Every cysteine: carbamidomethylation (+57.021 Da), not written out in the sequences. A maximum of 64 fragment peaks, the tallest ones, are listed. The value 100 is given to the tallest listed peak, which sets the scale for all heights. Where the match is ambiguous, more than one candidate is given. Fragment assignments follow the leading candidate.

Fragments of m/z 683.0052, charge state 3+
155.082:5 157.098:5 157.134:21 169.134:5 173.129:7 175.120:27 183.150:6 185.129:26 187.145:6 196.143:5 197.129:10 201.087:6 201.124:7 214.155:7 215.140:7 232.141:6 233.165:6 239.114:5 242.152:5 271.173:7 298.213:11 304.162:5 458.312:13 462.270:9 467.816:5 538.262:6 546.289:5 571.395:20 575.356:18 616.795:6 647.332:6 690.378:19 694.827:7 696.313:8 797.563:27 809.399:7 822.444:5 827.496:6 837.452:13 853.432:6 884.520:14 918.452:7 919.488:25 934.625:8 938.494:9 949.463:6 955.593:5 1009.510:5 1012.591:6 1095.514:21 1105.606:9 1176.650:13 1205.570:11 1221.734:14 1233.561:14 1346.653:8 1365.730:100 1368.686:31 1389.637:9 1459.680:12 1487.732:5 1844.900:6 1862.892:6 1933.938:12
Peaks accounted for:
ion	m/z
a2	157.134
y1	175.120
b2	185.129
y2-NH3	271.173
y4	462.270
y5	575.356
y6	690.378
y7	837.452
y8	938.494
y12	1368.686
y13-H2O	1487.732
y16-H2O	1844.900
y16	1862.892
y17	1933.938
Shortlist:
#1 IAELDHPDFATFDLSSLR [0.99]
Mods: none | Formula: C92H139N23O30 | Theoretical neutral mass: 2046.0058 Da | Mass error: -5.9 ppm | Bond coverage: 9 of 17 | Protein match: Long-chain-fatty-acid--CoA ligase (fadD, A0ABY3YXM3) | Position in protein: 304-321 | Measured neutral mass: 2045.994 Da | Cleavage: one end was not made by the enzyme

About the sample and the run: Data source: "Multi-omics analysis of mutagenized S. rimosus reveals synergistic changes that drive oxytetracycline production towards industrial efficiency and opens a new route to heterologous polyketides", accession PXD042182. Species sampled: Streptomyces rimosus subsp. rimosus. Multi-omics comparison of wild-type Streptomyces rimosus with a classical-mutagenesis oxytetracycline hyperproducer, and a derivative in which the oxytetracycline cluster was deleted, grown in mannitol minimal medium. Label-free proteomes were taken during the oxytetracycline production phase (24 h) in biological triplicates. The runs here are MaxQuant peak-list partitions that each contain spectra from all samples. Sample conditions: material: cells. Enzyme: trypsin. Spectra were acquired on Q Exactive HF. Fragment m/z values are singly charged equivalents where a charge could be assigned, and as recorded otherwise.